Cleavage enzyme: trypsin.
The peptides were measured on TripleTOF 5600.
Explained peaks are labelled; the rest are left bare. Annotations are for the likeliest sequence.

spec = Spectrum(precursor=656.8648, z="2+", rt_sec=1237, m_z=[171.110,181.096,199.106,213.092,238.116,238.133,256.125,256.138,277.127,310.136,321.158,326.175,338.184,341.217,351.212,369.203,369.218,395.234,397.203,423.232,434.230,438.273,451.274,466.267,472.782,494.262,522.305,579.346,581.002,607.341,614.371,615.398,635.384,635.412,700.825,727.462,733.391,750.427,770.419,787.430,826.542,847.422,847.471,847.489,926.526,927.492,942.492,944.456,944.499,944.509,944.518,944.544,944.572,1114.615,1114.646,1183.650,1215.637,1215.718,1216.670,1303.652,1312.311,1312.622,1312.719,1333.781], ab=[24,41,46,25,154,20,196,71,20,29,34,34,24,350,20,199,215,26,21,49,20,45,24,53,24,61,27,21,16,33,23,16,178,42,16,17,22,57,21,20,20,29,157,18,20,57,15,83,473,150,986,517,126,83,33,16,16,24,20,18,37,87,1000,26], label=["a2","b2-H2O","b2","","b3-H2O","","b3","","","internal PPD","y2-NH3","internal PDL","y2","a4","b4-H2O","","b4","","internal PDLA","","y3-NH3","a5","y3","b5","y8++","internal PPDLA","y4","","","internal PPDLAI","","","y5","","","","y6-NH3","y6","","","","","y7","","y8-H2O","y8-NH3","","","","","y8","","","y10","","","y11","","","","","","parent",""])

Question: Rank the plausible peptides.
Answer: PTGIPPDLAIYR
Reliability: 99%

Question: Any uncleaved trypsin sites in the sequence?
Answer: No.

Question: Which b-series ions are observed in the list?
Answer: b2, b3, b4 and b5.

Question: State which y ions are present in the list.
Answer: y2, y3, y4, y5, y6, y7, y8, y10 and y11.